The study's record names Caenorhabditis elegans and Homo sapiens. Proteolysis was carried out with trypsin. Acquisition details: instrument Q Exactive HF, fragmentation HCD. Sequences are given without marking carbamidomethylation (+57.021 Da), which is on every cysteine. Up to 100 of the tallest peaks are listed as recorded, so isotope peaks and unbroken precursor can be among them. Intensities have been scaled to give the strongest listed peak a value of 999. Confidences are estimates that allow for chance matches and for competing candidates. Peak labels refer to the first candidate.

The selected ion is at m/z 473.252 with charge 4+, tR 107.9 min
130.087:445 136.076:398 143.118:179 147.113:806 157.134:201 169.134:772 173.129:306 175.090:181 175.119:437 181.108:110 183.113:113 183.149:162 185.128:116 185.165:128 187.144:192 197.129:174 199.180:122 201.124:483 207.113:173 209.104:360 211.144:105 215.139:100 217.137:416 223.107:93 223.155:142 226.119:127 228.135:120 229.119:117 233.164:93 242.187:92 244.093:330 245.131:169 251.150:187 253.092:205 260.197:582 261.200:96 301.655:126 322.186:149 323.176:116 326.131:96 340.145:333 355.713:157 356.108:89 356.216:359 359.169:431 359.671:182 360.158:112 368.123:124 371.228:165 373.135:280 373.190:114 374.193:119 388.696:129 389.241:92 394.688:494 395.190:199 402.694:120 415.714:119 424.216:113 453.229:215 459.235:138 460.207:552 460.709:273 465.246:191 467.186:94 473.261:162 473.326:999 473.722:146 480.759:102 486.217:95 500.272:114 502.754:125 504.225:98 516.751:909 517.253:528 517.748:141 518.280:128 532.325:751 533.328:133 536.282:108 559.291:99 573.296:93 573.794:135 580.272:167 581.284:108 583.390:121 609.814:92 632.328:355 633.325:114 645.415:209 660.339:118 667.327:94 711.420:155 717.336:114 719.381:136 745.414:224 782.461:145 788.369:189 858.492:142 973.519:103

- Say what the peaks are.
  y1+	147.113
y2+	260.197
y3+	389.241
y4+	518.280
y5+	632.328
y6+	745.414
y7+	858.492
y8+	973.519
y12++	719.381
b2+	245.131
b4+	453.229
b8++	459.235
b9++	516.751
b10++	573.296
y1-NH3+	130.087
y2-H2O+	242.187
y3-H2O+	371.228
y4-H2O+	500.272
a2+	217.137
int(AHL)	322.186
int(MAH)	340.145
int(NEE)	373.135
int(HLVD)	465.246
int(VDHD)	467.186
int(INEE)	486.217
y2+ isotope	261.200
b9++ isotope	517.253

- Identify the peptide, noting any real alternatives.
  1. LMAHLVDHDLINEELK	99%